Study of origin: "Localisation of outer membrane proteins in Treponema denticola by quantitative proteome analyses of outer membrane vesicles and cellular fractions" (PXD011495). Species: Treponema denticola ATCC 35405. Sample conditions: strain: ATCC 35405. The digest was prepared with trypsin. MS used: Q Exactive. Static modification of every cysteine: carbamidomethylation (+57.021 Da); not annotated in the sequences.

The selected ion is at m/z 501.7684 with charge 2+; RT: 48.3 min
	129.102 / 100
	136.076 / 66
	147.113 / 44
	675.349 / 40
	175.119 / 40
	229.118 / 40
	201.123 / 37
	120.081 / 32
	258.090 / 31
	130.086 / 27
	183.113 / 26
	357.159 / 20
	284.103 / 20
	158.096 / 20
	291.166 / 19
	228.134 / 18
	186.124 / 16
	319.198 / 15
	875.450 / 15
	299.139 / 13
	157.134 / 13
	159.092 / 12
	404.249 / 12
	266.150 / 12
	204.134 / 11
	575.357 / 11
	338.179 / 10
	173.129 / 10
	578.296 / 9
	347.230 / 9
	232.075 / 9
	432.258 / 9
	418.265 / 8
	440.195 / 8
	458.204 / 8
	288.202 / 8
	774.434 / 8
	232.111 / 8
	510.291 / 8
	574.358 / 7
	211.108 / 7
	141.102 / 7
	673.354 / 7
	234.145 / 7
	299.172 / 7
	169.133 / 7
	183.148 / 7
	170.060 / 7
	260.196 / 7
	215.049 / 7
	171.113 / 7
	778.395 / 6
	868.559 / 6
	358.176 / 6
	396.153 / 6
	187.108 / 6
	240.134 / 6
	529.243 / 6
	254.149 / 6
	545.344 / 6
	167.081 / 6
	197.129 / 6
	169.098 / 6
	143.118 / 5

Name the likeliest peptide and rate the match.
IDVPCVTAK
Conf.: 99%
Not ruled out: none

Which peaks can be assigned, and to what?
y1-H2O (129.102), y1 (147.113), y6 (675.349), b2 (229.118), a2 (201.123), y1-NH3 (130.086), VPC internal (357.159), y3 (319.198), y6++ (338.179), y5 (578.296), y4 (418.265), PCVT internal (458.204), b2-H2O (211.108), PCVTA internal (529.243)

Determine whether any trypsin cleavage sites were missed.
Count: 0.